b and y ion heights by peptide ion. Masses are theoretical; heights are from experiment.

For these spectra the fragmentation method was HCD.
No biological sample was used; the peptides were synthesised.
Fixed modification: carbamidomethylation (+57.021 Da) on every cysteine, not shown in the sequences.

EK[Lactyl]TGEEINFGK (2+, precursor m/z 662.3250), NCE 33
m/z 147.113: 266 [y1]
m/z 204.134: 377 [y2]
m/z 330.166: 304 [b2]
m/z 351.203: 415 [y3]
m/z 430.206: 33 [b7(2+)]
m/z 431.214: 66 [b3]
m/z 447.222: 75 [y8(2+)]
m/z 465.246: 528 [y4]
m/z 578.330: 205 [y5]
m/z 707.372: 273 [y6]
m/z 836.415: 142 [y7]
m/z 893.436: 552 [y8]
m/z 994.484: 1000 [y9]

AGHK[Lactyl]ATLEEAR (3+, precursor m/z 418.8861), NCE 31
m/z 129.066: 24 [b2]
m/z 175.119: 622 [y1]
m/z 246.156: 291 [y2]
m/z 252.624: 4 [y4(2+)]
m/z 266.125: 106 [b3]
m/z 269.143: 42 [b5(2+)]
m/z 309.166: 25 [y5(2+)]
m/z 319.666: 77 [b6(2+)]
m/z 375.199: 1000 [y3]
m/z 395.209: 31 [y7(2+)]
m/z 466.241: 80 [b4]
m/z 504.241: 675 [y4]
m/z 505.251: 133 [b9(2+)]
m/z 537.278: 172 [b5]
m/z 563.796: 10 [y9(2+)]
m/z 617.325: 238 [y5]
m/z 638.326: 199 [b6]
m/z 718.373: 31 [y6]
m/z 751.410: 4 [b7]
m/z 789.410: 4 [y7]
m/z 989.526: 4 [y8]

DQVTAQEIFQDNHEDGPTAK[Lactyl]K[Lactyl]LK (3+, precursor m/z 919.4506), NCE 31
m/z 147.113: 30 [y1]
m/z 244.093: 1000 [b2]
m/z 260.197: 53 [y2]
m/z 343.161: 165 [b3]
m/z 444.209: 78 [b4]
m/z 460.313: 87 [y3]
m/z 515.246: 29 [b5]
m/z 551.311: 4 [y9(2+)]
m/z 643.305: 13 [b6]
m/z 660.429: 91 [y4]
m/z 684.362: 8 [y11(2+)]
m/z 731.466: 26 [y5]
m/z 741.383: 10 [y12(2+)]
m/z 763.847: 14 [b13(2+)]
m/z 772.347: 24 [b7]
m/z 798.897: 50 [y13(2+)]
m/z 832.514: 2 [y6]
m/z 862.926: 73 [y14(2+)]
m/z 885.431: 8 [b8]
m/z 929.567: 9 [y7]
m/z 936.460: 126 [y15(2+)]
m/z 986.588: 117 [y8]
m/z 993.002: 75 [y16(2+)]
m/z 1013.443: 4 [b18(2+)]
m/z 1057.524: 97 [y17(2+)]
m/z 1101.615: 67 [y9]
m/z 1121.553: 47 [y18(2+)]
m/z 1157.072: 74 [y19(2+)]
m/z 1207.595: 228 [y20(2+)]
m/z 1230.658: 58 [y10]
m/z 1257.130: 113 [y21(2+)]
m/z 1367.717: 31 [y11]
m/z 1481.759: 44 [y12]
m/z 1526.687: 6 [b13]
m/z 1596.786: 7 [y13]
m/z 1655.730: 3 [b14]
m/z 1724.845: 13 [y14]
m/z 1871.913: 7 [y15]

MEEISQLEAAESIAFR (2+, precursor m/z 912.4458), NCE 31
m/z 175.119: 1000 [y1]
m/z 261.090: 553 [b2]
m/z 390.133: 589 [b3]
m/z 393.224: 183 [y3]
m/z 590.249: 55 [b5]
m/z 593.341: 287 [y5]
m/z 661.341: 35 [y12(2+)]
m/z 718.308: 189 [b6]
m/z 782.404: 22 [y14(2+)]
m/z 793.420: 176 [y7]
m/z 864.457: 788 [y8]
m/z 993.500: 56 [y9]
m/z 1102.509: 55 [b10]
m/z 1106.584: 221 [y10]
m/z 1234.643: 48 [y11]
m/z 1321.675: 231 [y12]
m/z 1563.801: 88 [y14]

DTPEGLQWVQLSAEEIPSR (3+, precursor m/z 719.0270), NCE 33
m/z 175.119: 817 [y1]
m/z 217.082: 230 [b2]
m/z 359.204: 1000 [y3]
m/z 472.288: 437 [y4]
m/z 601.330: 443 [y5]
m/z 730.373: 626 [y6]
m/z 801.410: 501 [y7]
m/z 888.442: 956 [y8]
m/z 1001.526: 644 [y9]
m/z 1129.585: 571 [y10]

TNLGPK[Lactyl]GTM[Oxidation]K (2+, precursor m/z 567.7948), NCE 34
m/z 147.113: 41 [y1]
m/z 216.098: 1000 [b2]
m/z 294.148: 73 [y2]
m/z 326.670: 3 [y5(2+)]
m/z 329.182: 86 [b3]
m/z 342.190: 6 [b6(2+)]
m/z 375.197: 207 [y6(2+)]
m/z 386.203: 24 [b4]
m/z 395.196: 40 [y3]
m/z 403.707: 101 [y7(2+)]
m/z 452.217: 192 [y4]
m/z 460.250: 77 [y8(2+)]
m/z 483.256: 5 [b5]
m/z 517.271: 2 [y9(2+)]
m/z 652.333: 60 [y5]
m/z 683.372: 6 [b6]
m/z 740.394: 2 [b7]
m/z 749.386: 430 [y6]
m/z 806.408: 683 [y7]
m/z 919.492: 231 [y8]
m/z 1033.535: 12 [y9]